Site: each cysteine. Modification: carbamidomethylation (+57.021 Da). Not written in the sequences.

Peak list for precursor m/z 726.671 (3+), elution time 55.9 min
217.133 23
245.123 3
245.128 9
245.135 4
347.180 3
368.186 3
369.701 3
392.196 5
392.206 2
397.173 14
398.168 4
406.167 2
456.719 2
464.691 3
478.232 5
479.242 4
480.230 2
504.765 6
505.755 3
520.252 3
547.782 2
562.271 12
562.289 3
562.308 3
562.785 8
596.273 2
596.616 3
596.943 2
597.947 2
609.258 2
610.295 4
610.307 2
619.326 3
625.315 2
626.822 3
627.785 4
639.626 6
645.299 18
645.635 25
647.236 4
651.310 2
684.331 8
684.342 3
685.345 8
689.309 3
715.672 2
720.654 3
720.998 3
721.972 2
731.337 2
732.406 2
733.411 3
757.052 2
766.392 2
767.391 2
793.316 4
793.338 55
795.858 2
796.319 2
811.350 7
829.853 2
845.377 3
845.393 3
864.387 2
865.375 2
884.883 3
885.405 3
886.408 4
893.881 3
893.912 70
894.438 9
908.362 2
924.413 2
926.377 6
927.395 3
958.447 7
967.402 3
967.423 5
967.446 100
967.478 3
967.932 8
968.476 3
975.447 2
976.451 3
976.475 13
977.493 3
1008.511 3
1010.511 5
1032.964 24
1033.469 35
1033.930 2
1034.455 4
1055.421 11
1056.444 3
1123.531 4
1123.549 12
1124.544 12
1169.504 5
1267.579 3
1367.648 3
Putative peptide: LMFPVEHGVIEDWM[Oxidation]AMEK
Reliability: 95%
Modifications: oxidation on M14 | Bonds covered: 13 of 17 | Protein: Actin, cytoplasmic 2 (NEF87_003313, A0ABY6HUK8) | Neutral mass: 2176.991 Da
Peak labels: a(2) at 217.13, int. FP at 245.13, b(2) at 245.14, b(3) at 392.20, y(6)-H2O++ at 397.17, y(4) at 478.23, b(9)++ at 505.76, int. PVEHG at 520.25, b(10)++ at 562.31, y(15)+++ at 596.27, b(11)++ at 626.82, y(16)+++ at 645.30, y(16)+++ isotope at 645.64, b(12)++ at 684.34, parent-NH3+++ at 721.00, y(12)++ at 731.34, y(6)-H2O at 793.34, y(13)++ at 795.86, y(6) at 811.35, y(14)++ at 845.38, y(15)-NH3++ at 885.41, b(15)++ at 886.41, y(15)++ at 893.91, y(7)-H2O at 908.36, y(7) at 926.38, y(16)-H2O++ at 958.45, y(16)++ at 967.45, b(9) at 1010.51, y(17)++ at 1032.96, y(17)++ isotope at 1033.47, y(8) at 1055.42, y(10) at 1267.58, b(12) at 1367.65

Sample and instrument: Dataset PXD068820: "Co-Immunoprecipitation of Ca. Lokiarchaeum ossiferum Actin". The biological material was derived from Candidatus Lokiarchaeum ossiferum. Recorded for this sample: material: formaldehyde-crosslinked cell lysate; treatment: anti-Lokiactin antibody pull-down; extract: immunoprecipitation, on-bead digest. Digestion enzyme: trypsin. Data acquired on timsTOF HT.